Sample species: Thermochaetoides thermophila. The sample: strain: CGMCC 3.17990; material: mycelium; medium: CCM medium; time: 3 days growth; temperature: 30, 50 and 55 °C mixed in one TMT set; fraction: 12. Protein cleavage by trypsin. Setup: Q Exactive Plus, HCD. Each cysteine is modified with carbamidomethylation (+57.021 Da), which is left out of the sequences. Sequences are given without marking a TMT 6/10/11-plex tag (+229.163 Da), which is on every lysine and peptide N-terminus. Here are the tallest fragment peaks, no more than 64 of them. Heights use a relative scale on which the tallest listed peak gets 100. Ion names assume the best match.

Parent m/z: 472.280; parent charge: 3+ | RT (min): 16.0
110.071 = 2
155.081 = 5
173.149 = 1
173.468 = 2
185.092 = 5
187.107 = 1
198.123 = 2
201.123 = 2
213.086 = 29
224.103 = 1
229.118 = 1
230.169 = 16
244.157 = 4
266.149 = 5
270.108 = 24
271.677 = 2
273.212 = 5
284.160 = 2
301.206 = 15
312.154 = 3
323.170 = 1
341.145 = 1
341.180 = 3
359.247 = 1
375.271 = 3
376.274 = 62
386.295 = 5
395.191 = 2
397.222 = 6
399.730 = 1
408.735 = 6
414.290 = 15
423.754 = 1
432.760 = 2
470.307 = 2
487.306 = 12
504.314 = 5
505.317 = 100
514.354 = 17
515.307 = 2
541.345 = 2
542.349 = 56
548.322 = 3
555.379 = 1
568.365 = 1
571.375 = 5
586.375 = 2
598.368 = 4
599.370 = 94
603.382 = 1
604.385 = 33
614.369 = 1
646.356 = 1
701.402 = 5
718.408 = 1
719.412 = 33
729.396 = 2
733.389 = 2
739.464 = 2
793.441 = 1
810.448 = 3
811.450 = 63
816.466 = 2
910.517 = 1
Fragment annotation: 376.274 [y1 +K], 505.317 [y2 +E], 604.385 [y3 +V], 719.412 [y4 +D], 816.466 [y5 +P], 408.735 [y5^2], 301.206 [b1 +A], 414.290 [b2 +I], 542.349 [b4 +GA], 599.370 [b5 +G], 811.450 [b7 +PD], 910.517 [b8 +V], 359.247 [y1-NH3], 487.306 [y2-H2O], 244.157 [y2-H2O^2], 586.375 [y3-H2O], 701.402 [y4-H2O], 399.730 [y5-H2O^2], 793.441 [b7-H2O], 273.212 [a1], 386.295 [a2], 514.354 [a4], 571.375 [a5], 155.081 [internal GP], 185.092 [internal PD-CO], 201.123 [internal VE-CO], 213.086 [internal PD], 229.118 [internal VE], 270.108 [internal GPD], 312.154 [internal PDV], 341.145 [internal AGPD], 230.169 [cleaved tag]
Matches:
1. AIGAGPDVEK, confident
Mods: only the fixed ones | Formula: C57[13C]8H109N13[15N]2O19 | Observed mass: 1413.818 Da | Residues whose order the peaks leave open: G3-A4